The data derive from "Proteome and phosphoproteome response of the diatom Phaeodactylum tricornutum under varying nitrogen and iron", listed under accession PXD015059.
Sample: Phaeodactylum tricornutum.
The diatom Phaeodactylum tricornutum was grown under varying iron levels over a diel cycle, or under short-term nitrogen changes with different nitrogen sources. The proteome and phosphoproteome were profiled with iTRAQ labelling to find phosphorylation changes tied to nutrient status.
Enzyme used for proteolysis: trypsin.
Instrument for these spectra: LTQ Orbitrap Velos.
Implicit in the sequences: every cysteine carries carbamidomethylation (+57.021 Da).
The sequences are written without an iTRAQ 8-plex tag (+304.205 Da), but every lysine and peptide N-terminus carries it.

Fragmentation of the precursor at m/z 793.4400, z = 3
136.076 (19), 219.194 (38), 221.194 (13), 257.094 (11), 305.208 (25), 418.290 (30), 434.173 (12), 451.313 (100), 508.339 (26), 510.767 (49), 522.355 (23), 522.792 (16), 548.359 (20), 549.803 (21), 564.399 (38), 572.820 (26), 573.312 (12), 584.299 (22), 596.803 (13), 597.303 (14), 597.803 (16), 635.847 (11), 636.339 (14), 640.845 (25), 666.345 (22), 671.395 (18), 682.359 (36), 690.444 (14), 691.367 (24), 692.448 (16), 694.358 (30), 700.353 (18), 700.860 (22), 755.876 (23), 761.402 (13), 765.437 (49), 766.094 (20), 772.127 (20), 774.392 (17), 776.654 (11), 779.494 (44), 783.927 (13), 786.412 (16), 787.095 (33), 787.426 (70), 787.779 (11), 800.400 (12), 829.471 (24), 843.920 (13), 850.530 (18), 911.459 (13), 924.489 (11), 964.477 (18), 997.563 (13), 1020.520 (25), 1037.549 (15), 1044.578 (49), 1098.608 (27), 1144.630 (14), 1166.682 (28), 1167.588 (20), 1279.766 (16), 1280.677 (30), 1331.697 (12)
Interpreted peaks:
mz,ion
451.31,y1
564.40,y2
692.45,y3
779.49,y4
850.53,y5
997.56,y6
1098.61,y7
549.80,y7^2
1020.52,b7
1167.59,b8
1280.68,b9
787.43,precursor-H2O^3
Peptide candidates:
- SSNVEQAFLTM[+15.9949]ASQIK (0.99)
Molecular formula: C89[13C]14H172N26[15N]2O33S; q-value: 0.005; Species: Phaeodactylum tricornutum; Observed mass: 2377.298 Da